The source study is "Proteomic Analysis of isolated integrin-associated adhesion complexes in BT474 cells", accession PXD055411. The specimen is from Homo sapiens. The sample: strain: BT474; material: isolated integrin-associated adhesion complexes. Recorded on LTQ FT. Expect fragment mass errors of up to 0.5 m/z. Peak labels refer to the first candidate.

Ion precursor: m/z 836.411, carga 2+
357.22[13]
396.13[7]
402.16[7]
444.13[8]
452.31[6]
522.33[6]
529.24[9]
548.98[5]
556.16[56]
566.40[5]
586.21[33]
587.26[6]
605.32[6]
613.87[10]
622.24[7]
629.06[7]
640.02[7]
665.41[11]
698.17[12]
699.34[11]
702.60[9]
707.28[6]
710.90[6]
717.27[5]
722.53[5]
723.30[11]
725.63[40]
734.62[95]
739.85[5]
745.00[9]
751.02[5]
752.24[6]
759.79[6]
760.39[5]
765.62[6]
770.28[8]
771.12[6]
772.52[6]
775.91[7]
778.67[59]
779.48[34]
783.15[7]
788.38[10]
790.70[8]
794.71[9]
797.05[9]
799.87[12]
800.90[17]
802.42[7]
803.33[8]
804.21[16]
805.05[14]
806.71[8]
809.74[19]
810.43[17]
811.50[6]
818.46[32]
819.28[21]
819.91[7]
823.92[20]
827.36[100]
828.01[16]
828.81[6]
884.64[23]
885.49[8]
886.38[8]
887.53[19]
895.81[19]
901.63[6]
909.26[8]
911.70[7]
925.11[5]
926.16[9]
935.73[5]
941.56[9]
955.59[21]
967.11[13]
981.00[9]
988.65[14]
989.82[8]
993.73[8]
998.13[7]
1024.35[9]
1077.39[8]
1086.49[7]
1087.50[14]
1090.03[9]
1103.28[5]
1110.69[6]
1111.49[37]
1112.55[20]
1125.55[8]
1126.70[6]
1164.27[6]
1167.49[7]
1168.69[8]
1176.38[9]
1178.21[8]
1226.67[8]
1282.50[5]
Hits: no reliable match